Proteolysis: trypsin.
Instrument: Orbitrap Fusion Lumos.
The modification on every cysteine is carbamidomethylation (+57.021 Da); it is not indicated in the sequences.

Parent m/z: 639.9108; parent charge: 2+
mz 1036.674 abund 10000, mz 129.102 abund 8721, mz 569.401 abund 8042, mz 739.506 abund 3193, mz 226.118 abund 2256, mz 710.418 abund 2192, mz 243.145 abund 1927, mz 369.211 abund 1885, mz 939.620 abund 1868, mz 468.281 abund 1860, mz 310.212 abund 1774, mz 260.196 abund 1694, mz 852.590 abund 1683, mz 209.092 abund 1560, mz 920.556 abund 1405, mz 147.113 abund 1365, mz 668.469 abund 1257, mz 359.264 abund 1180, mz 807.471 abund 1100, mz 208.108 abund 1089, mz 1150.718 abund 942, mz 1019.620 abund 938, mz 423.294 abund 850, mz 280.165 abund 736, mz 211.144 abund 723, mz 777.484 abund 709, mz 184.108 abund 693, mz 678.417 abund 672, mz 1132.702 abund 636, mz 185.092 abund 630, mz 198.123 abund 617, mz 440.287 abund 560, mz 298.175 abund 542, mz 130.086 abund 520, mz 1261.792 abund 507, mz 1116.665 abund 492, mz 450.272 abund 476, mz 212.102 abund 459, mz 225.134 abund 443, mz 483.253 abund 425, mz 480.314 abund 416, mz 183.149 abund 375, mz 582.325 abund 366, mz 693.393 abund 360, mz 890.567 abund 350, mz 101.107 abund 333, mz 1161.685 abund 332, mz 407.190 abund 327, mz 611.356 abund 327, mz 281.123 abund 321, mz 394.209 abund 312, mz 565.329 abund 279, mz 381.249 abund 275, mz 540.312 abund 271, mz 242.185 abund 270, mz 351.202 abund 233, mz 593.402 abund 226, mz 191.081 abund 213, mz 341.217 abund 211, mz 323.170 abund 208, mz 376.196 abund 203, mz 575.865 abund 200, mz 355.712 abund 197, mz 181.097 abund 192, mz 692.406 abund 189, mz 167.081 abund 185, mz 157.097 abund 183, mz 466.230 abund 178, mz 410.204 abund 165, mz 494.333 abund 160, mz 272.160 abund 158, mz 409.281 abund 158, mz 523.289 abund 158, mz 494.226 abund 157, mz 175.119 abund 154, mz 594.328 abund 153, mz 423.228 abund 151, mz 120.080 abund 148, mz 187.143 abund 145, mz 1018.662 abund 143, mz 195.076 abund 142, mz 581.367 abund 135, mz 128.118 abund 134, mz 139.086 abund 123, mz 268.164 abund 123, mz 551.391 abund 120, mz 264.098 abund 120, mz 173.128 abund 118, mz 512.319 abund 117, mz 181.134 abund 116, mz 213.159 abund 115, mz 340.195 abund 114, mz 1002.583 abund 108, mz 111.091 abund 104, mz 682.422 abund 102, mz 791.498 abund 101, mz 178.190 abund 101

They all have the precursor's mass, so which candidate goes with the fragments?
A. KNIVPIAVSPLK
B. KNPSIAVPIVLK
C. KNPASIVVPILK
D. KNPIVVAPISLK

B, KNPSIAVPIVLK. b and y ion matches: 8 for A, 21 for B, 15 for C and 10 for D.

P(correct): 99%
Ion assignments:
| m/z | ion |
|---|---|
| 147.113 | y1 |
| 260.196 | y2 |
| 359.264 | y3 |
| 569.401 | y5 |
| 668.469 | y6 |
| 739.506 | y7 |
| 852.590 | y8 |
| 939.620 | y9 |
| 1036.674 | y10 |
| 1150.718 | y11 |
| 575.865 | y11^2 |
| 243.145 | b2 |
| 340.195 | b3 |
| 540.312 | b5 |
| 611.356 | b6 |
| 710.418 | b7 |
| 355.712 | b7^2 |
| 807.471 | b8 |
| 920.556 | b9 |
| 1019.620 | b10 |
| 1132.702 | b11 |
| 129.102 | y1-18 |
| 130.086 | y1-17 |
| 242.185 | y2-18 |
| 1018.662 | y10-18 |
| 225.134 | b2-18 |
| 226.118 | b2-17 |
| 323.170 | b3-17 |
| 410.204 | b4-17 |
| 523.289 | b5-17 |
| 594.328 | b6-17 |
| 692.406 | b7-18 |
| 693.393 | b7-17 |
| 101.107 | a1 |
| 512.319 | a5 |
| 682.422 | a7 |
| 157.097 | internal-PS-28 |
| 167.081 | internal-PS-18 |
| 183.149 | internal-PI-28 |
| 184.108 | internal-NP-28 |
| 185.092 | internal-PS |
| 211.144 | internal-PI |
| 212.102 | internal-NP |
| 213.159 | internal-IV |
| 268.164 | internal-AVP |
| 272.160 | internal-SIA |
| 280.165 | internal-PSI-18 |
| 298.175 | internal-PSI |
| 310.212 | internal-VPI |
| 369.211 | internal-PSIA |
| 381.249 | internal-IAVP |
| 409.281 | internal-VPIV |
| 423.294 | internal-PIVL |
| 468.281 | internal-PSIAV |